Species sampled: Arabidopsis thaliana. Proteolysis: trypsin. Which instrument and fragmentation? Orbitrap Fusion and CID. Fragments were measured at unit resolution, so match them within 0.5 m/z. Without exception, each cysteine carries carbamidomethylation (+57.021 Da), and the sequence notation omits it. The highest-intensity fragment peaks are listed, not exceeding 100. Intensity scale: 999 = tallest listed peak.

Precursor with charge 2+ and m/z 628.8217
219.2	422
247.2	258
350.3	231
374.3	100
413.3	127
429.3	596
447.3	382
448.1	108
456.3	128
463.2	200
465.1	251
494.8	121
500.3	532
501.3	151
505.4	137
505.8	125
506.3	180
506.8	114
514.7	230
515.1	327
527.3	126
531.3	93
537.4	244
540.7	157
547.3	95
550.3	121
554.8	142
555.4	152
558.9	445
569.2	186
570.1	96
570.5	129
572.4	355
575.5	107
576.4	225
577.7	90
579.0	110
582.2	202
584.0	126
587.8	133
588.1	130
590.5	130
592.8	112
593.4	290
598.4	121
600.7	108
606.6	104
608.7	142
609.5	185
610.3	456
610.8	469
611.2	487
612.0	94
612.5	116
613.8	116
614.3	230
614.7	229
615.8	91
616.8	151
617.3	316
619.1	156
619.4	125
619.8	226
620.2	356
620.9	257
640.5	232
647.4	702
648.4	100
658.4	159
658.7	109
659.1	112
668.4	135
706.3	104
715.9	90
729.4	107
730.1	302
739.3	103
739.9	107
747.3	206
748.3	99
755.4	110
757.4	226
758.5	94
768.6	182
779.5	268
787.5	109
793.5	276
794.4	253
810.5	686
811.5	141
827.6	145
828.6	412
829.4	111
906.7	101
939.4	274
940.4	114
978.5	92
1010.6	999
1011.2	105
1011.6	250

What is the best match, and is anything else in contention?
FVAEYFAPNAK (confidence 99%)

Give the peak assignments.
m/z 219.2: a2
m/z 247.2: b2
m/z 429.3: y4
m/z 447.3: b4
m/z 500.3: y5
m/z 501.3: y5 iso1
m/z 610.3: b5
m/z 620.2: parent-H2O^2+
m/z 647.4: y6
m/z 648.4: y6 iso1
m/z 757.4: b6
m/z 758.5: b6 iso1
m/z 793.5: y7-NH3
m/z 810.5: y7
m/z 811.5: y7 iso1
m/z 828.6: b7
m/z 939.4: y8
m/z 940.4: y8 iso1
m/z 1010.6: y9

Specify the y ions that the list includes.
y4, y5, y6, y7, y8 and y9.

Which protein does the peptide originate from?
Transcriptional corepressor SEUSS (SEU, Q8W234), residues 332 to 342 (not unique: other genes encoding it, 4).

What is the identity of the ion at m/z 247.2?
The peak at m/z 247.2 comes from b2, that is, the first 2 residues (FV), charge 1+.

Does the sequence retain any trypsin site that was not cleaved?
No.